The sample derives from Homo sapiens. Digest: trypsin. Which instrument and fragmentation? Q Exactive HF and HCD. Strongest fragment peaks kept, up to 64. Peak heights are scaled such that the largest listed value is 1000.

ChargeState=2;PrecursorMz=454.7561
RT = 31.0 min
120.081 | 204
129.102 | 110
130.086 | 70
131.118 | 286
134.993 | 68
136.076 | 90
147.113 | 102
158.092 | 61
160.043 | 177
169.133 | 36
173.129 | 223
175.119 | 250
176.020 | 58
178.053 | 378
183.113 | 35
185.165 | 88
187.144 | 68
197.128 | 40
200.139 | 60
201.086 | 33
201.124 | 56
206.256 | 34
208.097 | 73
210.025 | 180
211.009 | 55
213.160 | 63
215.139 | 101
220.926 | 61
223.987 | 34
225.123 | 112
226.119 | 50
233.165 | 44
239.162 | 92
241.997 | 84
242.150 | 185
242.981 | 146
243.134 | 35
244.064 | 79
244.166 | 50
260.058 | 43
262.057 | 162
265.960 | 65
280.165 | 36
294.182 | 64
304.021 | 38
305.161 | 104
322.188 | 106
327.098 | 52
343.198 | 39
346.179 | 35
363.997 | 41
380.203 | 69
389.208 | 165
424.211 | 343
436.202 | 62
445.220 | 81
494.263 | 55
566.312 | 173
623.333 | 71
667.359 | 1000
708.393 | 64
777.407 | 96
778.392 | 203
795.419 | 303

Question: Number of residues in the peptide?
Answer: 7 amino acid residues.

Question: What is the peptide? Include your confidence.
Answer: IQTLMFR
Probability correct: 0.99

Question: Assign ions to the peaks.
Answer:
120.081 immonium F
158.092 y1-NH3
175.119 y1
187.144 internal TL-CO
197.128 internal TL-H2O
215.139 internal TL
225.123 b2-NH3
242.150 b2
305.161 y2-NH3
322.188 y2
343.198 b3
346.179 internal TLM
389.208 y6-H2O²⁺
436.202 y3-NH3
566.312 y4
667.359 y5
777.407 y6-H2O
778.392 y6-NH3
795.419 y6

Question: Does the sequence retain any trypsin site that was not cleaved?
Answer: It has none.

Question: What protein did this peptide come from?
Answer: NACHT, LRR and PYD domains-containing protein 5 (NLRP5, P59047), residues 812 to 818.

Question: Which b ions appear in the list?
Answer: b2 and b3.

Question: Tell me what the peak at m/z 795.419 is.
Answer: m/z: 795.419 | Ion: y6 | Description: the last 6 residues (QTLMFR), charge 1+